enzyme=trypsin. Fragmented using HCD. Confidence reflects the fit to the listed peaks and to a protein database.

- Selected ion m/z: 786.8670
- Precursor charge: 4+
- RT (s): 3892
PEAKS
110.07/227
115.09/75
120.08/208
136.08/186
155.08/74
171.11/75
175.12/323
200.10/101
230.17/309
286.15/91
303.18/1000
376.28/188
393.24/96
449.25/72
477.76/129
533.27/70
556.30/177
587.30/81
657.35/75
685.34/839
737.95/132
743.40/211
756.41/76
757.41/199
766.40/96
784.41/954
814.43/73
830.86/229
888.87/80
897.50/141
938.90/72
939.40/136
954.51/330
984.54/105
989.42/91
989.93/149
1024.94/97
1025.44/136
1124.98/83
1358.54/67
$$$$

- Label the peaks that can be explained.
  - 175.12: y_1 +R
- 303.18: y_2 +Q
- 830.86: y_13++
- 938.90: y_15++ +TD
- 989.42: y_16++ +T
- 1024.94: y_17++ +A
- 393.24: b_1 +[+229.1629]-Y
- 556.30: b_2 +Y
- 685.34: b_3 +E
- 784.41: b_4 +V
- 897.50: b_5 +L
- 954.51: b_6 +G
- 286.15: y_2-NH3
- 766.40: b_4-H2O
- 657.35: a_3
- 756.41: a_4
- 171.11: LG internal
- 200.10: GAA internal
- 110.07: Imm-H
- 136.08: Imm-Y
- 230.17: whole tag
- 939.40: y_15++ isotope
- 989.93: y_16++ isotope
- 1025.44: y_17++ isotope

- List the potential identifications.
  1) [+229.1629]-YYEVLGAAATTDYNNNHEGREEDQR | 99%

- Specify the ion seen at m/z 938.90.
  The ion observed at m/z 938.90 is y_15++. It represents the last 15 residues (TDYNNNHEGREEDQR), charge 2+.

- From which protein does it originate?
  Large proline-rich protein BAG6 (BAG6, P46379), residues 297 to 321.